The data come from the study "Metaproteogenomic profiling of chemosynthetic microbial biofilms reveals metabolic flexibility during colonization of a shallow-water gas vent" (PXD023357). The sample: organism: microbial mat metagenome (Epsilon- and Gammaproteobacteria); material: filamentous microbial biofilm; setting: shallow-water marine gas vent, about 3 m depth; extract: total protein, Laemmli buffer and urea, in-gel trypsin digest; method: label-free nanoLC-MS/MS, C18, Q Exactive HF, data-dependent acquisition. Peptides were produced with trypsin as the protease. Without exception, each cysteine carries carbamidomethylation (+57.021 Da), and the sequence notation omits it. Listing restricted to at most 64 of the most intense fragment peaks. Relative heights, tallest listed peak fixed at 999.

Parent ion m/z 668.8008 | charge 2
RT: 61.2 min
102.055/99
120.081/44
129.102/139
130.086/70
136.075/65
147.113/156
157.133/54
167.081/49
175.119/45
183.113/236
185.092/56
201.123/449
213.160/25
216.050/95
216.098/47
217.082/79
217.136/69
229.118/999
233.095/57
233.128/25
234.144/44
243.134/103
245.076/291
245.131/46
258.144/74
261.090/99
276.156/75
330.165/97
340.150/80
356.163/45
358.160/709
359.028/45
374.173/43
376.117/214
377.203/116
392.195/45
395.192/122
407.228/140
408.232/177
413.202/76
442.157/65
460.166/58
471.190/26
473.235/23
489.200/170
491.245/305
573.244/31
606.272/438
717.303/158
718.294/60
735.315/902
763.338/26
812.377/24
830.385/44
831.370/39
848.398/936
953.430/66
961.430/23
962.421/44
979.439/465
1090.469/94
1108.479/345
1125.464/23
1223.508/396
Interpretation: LDEMLEDNTEK
Match confidence: confident
Modified residues: none; Monoisotopic mass: 1335.5864 Da; Matched intensity: 85%; Bond coverage: 10 of 10; Residues whose order the peaks leave open: none
Annotated peaks: {"229.118": "b2+", "848.398": "y7+", "735.315": "y6+", "358.160": "b3+", "979.439": "y8+", "201.123": "a2+", "606.272": "y5+", "1223.508": "y10+", "1108.479": "y9+", "491.245": "y4+", "245.076": "int DE", "376.117": "int DEM", "489.200": "b4+", "717.303": "y6-H2O+", "147.113": "y1+", "129.102": "y1-H2O+", "377.203": "y3+", "243.134": "int LE", "102.055": "immonium E", "261.090": "int EM", "330.165": "a3+", "1090.469": "y9-H2O+", "340.150": "b3-H2O+", "217.082": "int DE-CO", "276.156": "y2+", "258.144": "y2-H2O+", "130.086": "y1-NH3+", "217.136": "int ML-CO", "718.294": "y6-NH3+", "460.166": "int EDNT", "233.095": "int EM-CO", "216.098": "int NT", "245.131": "int ML", "356.163": "int EML-H2O", "830.385": "y7-H2O+", "962.421": "y8-NH3+", "374.173": "int EML", "831.370": "y7-NH3+", "471.190": "b4-H2O+", "473.235": "y4-H2O+", "961.430": "y8-H2O+"}